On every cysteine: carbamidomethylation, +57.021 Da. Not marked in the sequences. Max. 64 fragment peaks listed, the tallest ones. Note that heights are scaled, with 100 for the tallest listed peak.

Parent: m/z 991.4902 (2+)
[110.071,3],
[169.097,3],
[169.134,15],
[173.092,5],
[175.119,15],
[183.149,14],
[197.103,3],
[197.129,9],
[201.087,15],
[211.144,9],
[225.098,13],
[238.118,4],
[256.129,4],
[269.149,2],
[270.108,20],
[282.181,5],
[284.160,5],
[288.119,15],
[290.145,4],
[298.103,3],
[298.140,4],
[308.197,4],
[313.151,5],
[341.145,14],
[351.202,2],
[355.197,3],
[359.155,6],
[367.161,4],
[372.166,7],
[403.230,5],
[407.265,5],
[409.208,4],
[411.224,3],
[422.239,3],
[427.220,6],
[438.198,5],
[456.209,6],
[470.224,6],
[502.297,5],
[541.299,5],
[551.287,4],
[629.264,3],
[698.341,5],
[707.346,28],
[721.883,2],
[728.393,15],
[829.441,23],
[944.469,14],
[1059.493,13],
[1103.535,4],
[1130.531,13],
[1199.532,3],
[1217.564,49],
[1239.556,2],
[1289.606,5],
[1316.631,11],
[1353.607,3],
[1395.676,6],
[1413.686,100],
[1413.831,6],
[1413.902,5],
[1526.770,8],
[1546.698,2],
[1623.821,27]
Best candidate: AESAPLPVSADDTPEVLN[Deamidated]R, probability 99%
PTMs: deamidation on N18; Theoretical neutral mass: 1980.9640 Da; Precursor mass error: +0.9 ppm; Explained intensity: 85%; Bond coverage: 16 of 18; Source protein: Phosphatidate cytidylyltransferase 2 (CDS2, O95674); Organism: Homo sapiens; Neutral mass: 1980.966 Da; Order taken from the database: A1-E2, P14-E15
Ion assignments: 1413.69 = y13, 1217.56 = y11, 707.35 = y13++, 1623.82 = y15, 829.44 = y7, 270.11 = b3-H2O, 728.39 = y6, 175.12 = y1, 201.09 = b2, 288.12 = b3, 169.13 = PV-CO internal, 183.15 = PL-CO internal, 944.47 = y8, 341.15 = b4-H2O, 1130.53 = y10, 1059.49 = y9, 1316.63 = y12, 211.14 = PL internal, 197.13 = PV internal, 1526.77 = y14, 456.21 = b5, 470.22 = PVSAD internal, 427.22 = TPEV internal, 359.16 = b4, 1395.68 = y13-H2O, 438.20 = b5-H2O, 502.30 = y4, 407.27 = PLPV internal, 403.23 = y3, 282.18 = APL internal, 173.09 = a2, 698.34 = y13-H2O++, 284.16 = PVS internal, 308.20 = PLP internal, 256.13 = SAP internal, 551.29 = b6-H2O, 238.12 = SAP-H2O internal, 290.15 = y2, 169.10 = AP internal, 355.20 = PVSA internal

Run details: Derived from Homo sapiens. Recorded for this sample: clinical group: histologically normal; time: adult; material: retina; extract: basic reversed-phase peptide fractionation; method: basic reversed-phase fractionation, LTQ Orbitrap Elite; fraction: 20. Digestion was done with trypsin. The peptide ions were fragmented by HCD.